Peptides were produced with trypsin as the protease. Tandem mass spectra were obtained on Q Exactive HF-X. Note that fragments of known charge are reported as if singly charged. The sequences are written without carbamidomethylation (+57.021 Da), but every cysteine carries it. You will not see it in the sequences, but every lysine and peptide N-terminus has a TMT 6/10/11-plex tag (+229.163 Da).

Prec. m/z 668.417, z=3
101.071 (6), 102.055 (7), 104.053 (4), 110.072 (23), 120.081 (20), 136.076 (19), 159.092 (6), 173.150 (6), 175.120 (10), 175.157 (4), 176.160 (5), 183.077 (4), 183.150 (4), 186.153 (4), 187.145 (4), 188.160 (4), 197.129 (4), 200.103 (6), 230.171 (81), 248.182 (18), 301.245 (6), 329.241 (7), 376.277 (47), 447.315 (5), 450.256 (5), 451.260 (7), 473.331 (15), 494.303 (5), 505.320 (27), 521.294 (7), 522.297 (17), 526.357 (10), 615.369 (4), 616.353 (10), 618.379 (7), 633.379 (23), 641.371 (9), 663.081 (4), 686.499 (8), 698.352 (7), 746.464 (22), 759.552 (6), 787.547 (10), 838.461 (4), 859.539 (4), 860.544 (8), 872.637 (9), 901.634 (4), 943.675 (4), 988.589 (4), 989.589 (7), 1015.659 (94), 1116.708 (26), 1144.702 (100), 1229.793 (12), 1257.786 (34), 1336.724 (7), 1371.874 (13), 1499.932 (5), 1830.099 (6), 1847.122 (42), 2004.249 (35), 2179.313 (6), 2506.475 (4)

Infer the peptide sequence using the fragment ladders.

Charge 3+ and m/z 668.417 put the neutral mass of the precursor at 2002.229 Da.

y fragments, read from the C-terminus, starting with one water and one proton (19.018):
y1 376.277: +357.259 = K(+229.16)
y2 505.320: +129.043 = E
y3 633.379: +128.059 = Q
y4 746.464: +113.085 = L/I
y6 988.589: +242.125 = perhaps E + L/I (order unknown)
Intact peptide (MH+) less the final y ion: 1014.65 = an unresolved gap

With a proton (1.007) as the starting point, the b ladder from the N-terminus reads:
b1 329.241: +328.234 = V with the terminal +229.16
b2 686.499: +357.258 = K(+229.16)
b3 787.547: +101.048 = T
b5 1015.659: +228.112 = perhaps D + L/I, or E + V, or M + P (order unknown)
b6 1144.702: +129.043 = E
b7 1257.786: +113.084 = L/I

The steps fix VKT{228.112}ELLQEK, where a mass stands for residues that they leave open. I and L are not distinguished.

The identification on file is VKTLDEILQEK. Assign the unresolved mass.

228.112 = LD (calculated 228.111)
Whole peptide: calculated 2002.228 Da, measured 2002.229.

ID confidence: high
Peak labels: imm(Q) at 101.071, imm(E) at 102.055, tag ion at 230.171, a1 at 301.245, b1 at 329.241, y1 at 376.277, y2 at 505.320, y3-H2O at 615.369, y3-NH3 at 616.353, y3 at 633.379, b2 at 686.499, y4 at 746.464, a3 at 759.552, b3 at 787.547, y6 at 988.589, b5 at 1015.659, a6 at 1116.708, b6 at 1144.702, a7 at 1229.793, b7 at 1257.786